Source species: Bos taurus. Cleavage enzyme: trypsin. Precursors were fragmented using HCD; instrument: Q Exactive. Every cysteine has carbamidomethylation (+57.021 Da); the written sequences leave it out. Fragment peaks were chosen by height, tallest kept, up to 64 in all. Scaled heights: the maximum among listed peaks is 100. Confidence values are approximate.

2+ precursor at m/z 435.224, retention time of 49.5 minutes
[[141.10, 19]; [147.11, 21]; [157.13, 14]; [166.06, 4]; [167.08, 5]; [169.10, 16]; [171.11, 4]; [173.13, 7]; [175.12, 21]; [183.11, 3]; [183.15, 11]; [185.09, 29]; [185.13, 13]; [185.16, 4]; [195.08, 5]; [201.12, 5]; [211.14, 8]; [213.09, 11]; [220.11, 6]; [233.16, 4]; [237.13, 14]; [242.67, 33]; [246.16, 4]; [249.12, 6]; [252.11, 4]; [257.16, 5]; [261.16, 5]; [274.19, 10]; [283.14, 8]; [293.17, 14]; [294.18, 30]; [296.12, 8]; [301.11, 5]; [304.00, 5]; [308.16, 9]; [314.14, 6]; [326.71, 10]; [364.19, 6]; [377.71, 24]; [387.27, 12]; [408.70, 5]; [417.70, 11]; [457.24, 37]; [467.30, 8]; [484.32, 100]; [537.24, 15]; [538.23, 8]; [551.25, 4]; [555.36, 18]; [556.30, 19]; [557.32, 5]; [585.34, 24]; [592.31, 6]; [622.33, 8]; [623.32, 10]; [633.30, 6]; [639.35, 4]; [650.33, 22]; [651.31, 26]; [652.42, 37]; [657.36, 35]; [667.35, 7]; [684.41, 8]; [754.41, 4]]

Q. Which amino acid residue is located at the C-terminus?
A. Lysine (K).

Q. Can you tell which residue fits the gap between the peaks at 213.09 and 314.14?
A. The spacing of 101.05 matches threonine (T), whose residue mass is 101.05.

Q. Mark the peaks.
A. {"y1": 147.11, "y2": 294.18, "y3": 457.24, "y5": 657.36, "y6": 754.41, "y6^2": 377.71, "b2": 213.09, "b3": 314.14, "y5-H2O": 639.35, "b2-H2O": 195.08, "b3-H2O": 296.12, "a2": 185.09, "int. TVY": 364.19}

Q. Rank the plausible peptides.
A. DPTVYFK (99%)

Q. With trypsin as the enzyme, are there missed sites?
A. Missed cleavages: none.

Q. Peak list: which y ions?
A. y1, y2, y3, y5 and y6.

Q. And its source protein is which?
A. Calreticulin (CALR, P52193), residues 18 to 24.

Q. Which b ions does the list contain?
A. b2 and b3.